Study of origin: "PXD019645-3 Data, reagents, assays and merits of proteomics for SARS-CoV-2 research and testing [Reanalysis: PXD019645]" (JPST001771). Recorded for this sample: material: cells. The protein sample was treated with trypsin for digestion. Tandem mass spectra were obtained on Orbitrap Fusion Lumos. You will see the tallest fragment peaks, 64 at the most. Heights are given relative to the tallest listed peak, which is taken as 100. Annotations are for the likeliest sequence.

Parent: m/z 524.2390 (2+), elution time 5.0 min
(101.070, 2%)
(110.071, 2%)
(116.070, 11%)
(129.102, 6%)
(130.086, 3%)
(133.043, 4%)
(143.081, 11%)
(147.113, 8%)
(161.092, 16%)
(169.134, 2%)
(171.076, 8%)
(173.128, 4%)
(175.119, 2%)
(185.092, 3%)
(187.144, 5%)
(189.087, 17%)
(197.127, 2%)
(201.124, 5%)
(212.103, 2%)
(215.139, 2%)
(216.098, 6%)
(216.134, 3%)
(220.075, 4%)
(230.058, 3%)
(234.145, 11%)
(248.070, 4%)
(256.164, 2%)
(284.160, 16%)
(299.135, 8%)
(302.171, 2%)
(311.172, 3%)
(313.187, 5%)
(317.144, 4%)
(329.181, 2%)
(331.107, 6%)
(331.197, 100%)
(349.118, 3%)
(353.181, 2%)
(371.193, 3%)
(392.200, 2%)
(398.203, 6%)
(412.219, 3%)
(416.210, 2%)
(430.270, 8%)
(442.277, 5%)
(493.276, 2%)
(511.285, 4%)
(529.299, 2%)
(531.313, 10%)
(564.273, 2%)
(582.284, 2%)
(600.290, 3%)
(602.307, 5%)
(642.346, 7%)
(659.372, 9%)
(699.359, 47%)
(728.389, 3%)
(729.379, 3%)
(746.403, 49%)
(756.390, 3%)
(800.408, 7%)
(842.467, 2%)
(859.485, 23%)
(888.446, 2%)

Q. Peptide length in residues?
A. The peptide is 9 residues long.

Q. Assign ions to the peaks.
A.
* 175.119 = y1
* 442.277 = y4
* 602.307 = y5
* 699.359 = y6
* 800.408 = y7
* 248.070 = b2
* 349.118 = b3
* 230.058 = b2-H2O
* 331.107 = b3-H2O
* 133.043 = a1
* 220.075 = a2

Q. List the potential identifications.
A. C[+57.0215]STPC[+57.0215]GPLR
Est. probability: 99%

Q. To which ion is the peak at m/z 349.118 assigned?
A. The peak at m/z 349.118 belongs to b3, i.e. the first 3 residues (CST), charge 1+.

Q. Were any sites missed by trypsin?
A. It has none.